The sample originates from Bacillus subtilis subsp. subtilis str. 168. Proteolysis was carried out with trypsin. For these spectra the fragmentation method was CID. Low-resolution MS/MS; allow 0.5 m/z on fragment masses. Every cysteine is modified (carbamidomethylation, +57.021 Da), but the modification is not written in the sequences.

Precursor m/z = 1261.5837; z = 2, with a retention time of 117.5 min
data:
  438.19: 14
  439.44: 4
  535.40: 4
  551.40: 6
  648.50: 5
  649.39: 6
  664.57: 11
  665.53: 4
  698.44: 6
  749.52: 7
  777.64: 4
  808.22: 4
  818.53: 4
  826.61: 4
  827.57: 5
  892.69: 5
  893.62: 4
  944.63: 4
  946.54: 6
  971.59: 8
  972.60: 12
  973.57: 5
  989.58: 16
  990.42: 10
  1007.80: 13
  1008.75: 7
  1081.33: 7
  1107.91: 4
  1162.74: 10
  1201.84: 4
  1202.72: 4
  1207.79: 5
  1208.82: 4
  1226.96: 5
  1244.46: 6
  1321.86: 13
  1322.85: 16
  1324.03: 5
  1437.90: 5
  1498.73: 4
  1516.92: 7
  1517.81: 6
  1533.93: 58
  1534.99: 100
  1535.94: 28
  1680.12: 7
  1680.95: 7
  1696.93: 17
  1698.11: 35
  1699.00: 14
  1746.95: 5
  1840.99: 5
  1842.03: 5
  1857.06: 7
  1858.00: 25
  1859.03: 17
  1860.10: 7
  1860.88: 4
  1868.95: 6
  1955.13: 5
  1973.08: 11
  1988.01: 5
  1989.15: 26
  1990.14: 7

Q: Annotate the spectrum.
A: y14 (1533.93), y15 (1696.93), b8 (989.58), y3 (438.19), y12 (1321.86), y8 (1007.80), b8-NH3 (972.60), y5 (664.57), b8 isotope (990.42), b8-H2O (971.59), y16 (1857.06), y8 isotope (1008.75), y14-NH3 (1516.92), b6-NH3 (649.39), y4 (551.40), y14-NH3 isotope (1517.81), y7 (892.69), b17-H2O (1840.99), b6-H2O (648.50), y10 (1207.79), y17 (1988.01), b8-NH3 isotope (973.57), b7 (826.61), y6 (777.64), b5 (535.40), b14-NH3 (1498.73), y5 isotope (665.53), y10 isotope (1208.82), y7 isotope (893.62)

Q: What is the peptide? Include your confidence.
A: AQYTAMCYPDGGTVDDLLIYQK
Match confidence: very high

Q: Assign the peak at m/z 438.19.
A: m/z 438.19 is assigned as y3, that is, the last 3 residues (YQK), charge 1+.

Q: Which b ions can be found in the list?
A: b5, b7 and b8.